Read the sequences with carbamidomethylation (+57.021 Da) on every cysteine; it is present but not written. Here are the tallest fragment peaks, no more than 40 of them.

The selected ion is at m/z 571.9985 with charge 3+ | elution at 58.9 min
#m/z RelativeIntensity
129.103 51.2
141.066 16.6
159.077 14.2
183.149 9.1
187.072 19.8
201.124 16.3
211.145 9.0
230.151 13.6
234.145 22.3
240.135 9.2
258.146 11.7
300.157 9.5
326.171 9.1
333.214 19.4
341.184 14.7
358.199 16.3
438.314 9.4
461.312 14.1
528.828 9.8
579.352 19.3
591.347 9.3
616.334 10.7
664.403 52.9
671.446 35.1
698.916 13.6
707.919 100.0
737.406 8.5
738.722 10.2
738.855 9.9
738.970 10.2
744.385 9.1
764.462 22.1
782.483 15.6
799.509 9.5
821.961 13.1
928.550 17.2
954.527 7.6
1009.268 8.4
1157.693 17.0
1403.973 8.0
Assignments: y2 234.15; y3 333.21; y4 461.31; y6 671.45; y7 799.51; y8 928.55; y9++ 528.83; y10 1157.69; y10++ 579.35; y12++ 664.40; y13++ 707.92; y14++ 764.46; b2 187.07; b3 300.16; y1-H2O 129.10; y7-NH3 782.48; y13-H2O++ 698.92; a2 159.08; int. PL-CO 183.15; int. LS 201.12; int. PL 211.15; int. TK 230.15; int. KE-H2O 240.14; int. KE 258.15
Assignment: ADLSGITKEQPLKVSK - 99%
Modifications: none; Calculated monoisotopic mass: 1712.9672 Da; Observed mass: 1712.974 Da; Residues whose order the peaks leave open: A1-D2, G5-I6, P11-L12, S15-K16

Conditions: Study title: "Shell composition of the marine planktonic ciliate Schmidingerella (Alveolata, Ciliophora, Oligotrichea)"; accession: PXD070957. Recorded for this sample: organism: Schmidingerella; strain: SPMC 176; material: shells; medium: artificial seawater with f/2 medium, fed Heterocapsa triquetra and Isochrysis galbana; extract: proteinase K then trypsin digest. Proteolysis: trypsin. Instrument: Q Exactive; fragmentation: HCD.